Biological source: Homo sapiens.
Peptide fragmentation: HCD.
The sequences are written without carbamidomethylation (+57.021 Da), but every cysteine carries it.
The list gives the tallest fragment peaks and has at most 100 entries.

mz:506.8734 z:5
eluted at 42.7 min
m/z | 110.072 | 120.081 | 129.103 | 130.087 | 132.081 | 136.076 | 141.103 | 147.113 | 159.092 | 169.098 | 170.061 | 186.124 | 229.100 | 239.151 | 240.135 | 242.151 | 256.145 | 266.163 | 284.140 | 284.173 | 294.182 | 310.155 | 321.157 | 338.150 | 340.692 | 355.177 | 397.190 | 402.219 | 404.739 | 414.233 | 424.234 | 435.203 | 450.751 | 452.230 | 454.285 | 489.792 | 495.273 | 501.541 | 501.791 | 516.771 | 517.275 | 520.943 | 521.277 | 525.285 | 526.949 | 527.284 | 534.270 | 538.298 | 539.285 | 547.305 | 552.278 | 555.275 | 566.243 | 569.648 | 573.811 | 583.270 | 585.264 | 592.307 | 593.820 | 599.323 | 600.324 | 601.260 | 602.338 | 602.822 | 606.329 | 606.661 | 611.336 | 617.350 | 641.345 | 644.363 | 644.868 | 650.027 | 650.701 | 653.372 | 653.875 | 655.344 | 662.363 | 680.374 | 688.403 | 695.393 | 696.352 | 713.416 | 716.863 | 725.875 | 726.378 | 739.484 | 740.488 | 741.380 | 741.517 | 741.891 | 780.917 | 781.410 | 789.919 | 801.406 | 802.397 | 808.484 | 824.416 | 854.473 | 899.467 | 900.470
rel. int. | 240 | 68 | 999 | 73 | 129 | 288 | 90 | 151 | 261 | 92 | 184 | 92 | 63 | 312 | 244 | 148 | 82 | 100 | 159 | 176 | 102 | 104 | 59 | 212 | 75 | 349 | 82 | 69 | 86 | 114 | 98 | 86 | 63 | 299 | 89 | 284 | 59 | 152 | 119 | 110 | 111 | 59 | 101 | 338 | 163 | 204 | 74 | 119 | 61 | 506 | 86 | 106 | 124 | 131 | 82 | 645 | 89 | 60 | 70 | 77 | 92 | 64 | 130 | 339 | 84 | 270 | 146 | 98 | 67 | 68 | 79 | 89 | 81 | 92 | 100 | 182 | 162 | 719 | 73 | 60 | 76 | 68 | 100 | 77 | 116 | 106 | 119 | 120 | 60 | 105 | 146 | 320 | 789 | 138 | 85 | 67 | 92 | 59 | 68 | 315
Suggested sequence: WPAPMLQKPPYQDGLKPEGIHK [confident, 99%]
Monoisotopic mass: 2529.3202 Da
Mass error: +4.1 ppm
Share of listed intensity explained: 64%
Observed mass: 2529.331 Da
Order not shown by the fragments: W1-P2, G14-L15, P17-I20
Peak annotations:
147.113	y1
284.173	y2
680.374	y6
340.692	y6^2+
404.739	y7^2+
489.792	y9^2+
547.305	y10^2+
611.336	y11^2+
789.919	y14^2+
526.949	y14^3+
569.648	y15^3+
650.027	y17^3+
284.140	b2
355.177	b3
452.230	b4
583.270	b5
696.352	b6
824.416	b7
525.285	b9^2+
573.811	b10^2+
655.344	b11^2+
129.103	y1-18
130.087	y1-17
266.163	y2-18
662.363	y6-18
538.298	y10-18^2+
602.822	y11-17^2+
780.917	y14-18^2+
781.410	y14-17^2+
516.771	b9-17^2+
256.145	a2
424.234	a4
555.275	a5
141.103	internal-PA-28
169.098	internal-PA
229.100	internal-PM
242.151	internal-LQ
397.190	internal-PAPM
414.233	internal-DGLK
534.270	internal-PEGIH
601.260	internal-PPYQD
695.393	internal-PMLQKP
110.072	Imm-H
136.076	Imm-Y
159.092	Imm-W
517.275	b9-17^2+ iso1
527.284	y14^3+ iso1